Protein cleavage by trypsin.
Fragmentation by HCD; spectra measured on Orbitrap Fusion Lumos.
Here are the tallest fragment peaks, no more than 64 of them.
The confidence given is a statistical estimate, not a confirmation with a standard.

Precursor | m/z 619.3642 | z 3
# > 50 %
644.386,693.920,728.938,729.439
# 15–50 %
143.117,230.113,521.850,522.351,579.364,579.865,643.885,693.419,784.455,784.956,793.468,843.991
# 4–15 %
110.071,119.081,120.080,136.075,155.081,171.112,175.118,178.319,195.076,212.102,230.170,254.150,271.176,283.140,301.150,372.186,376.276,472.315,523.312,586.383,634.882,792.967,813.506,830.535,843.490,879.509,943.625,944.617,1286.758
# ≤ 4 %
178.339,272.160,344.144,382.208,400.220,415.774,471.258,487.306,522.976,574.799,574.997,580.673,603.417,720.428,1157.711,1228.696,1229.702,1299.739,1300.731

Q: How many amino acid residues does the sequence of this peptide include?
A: Residues: 15.

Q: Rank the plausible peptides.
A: VATQAVEDVLNIAK(+229.16)R - confident

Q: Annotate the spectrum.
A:
175.118 → y1
603.417 → y3
830.535 → y5
415.774 → y5++
943.625 → y6
472.315 → y6++
521.850 → y7++
1157.711 → y8
579.364 → y8++
1286.758 → y9
643.885 → y9++
693.419 → y10++
728.938 → y11++
792.967 → y12++
843.490 → y13++
171.112 → b2
272.160 → b3
400.220 → b4
471.258 → b5
586.383 → y3-NH3
813.506 → y5-NH3
634.882 → y9-H2O++
720.428 → y11-NH3++
784.455 → y12-NH3++
254.150 → b3-H2O
382.208 → b4-H2O
143.117 → a2
283.140 → internal ATQ-H2O
301.150 → internal ATQ
344.144 → internal VED
372.186 → internal ATQA
230.170 → intact tag
522.351 → y7++ iso1
579.865 → y8++ iso1
644.386 → y9++ iso1
784.956 → y12-NH3++ iso1

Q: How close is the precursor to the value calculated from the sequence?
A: The computed m/z is 619.3649; the error is therefore -1.2 ppm.

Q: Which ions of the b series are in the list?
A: b2, b3, b4 and b5.

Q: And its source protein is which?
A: NAD kinase 2, mitochondrial (NADK2, Q4G0N4), residues 326 to 340.